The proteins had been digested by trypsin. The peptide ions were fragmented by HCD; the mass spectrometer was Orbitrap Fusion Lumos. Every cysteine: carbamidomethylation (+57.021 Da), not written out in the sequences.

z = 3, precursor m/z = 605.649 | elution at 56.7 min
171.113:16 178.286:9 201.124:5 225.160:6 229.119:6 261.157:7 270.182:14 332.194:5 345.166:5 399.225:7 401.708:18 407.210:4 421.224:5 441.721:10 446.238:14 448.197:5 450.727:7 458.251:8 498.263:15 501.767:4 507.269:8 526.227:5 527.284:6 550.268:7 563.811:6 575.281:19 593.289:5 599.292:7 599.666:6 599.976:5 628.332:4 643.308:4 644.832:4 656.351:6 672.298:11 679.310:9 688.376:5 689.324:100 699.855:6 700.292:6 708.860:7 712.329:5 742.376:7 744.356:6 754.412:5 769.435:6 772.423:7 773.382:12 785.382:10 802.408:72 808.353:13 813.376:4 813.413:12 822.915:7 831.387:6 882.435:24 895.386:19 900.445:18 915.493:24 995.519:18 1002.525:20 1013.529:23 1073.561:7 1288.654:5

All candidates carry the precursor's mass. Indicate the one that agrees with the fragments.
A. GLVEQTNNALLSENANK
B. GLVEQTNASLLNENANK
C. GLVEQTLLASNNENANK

B, GLVEQTNASLLNENANK.

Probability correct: 99%
Peak labels: b2 = 171.113, int. SL = 201.124, int. VE = 229.119, y2 = 261.157, b3 = 270.182, y3 = 332.194, y6++ = 345.166, b4 = 399.225, y7++ = 401.708, y4 = 446.238, y8++ = 458.251, y9++ = 501.767, b5 = 527.284, y5 = 575.281, parent-NH3+++ = 599.976, b6 = 628.332, y12++ = 644.832, y6-NH3 = 672.298, y6 = 689.324, y13-H2O++ = 699.855, y13++ = 708.860, b7 = 742.376, y14++ = 773.382, y7-NH3 = 785.382, y7 = 802.408, b8 = 813.413, y15++ = 822.915, b9-H2O = 882.435, b9 = 900.445, y8 = 915.493, b10-H2O = 995.519, y9 = 1002.525, b10 = 1013.529, y10 = 1073.561, y12 = 1288.654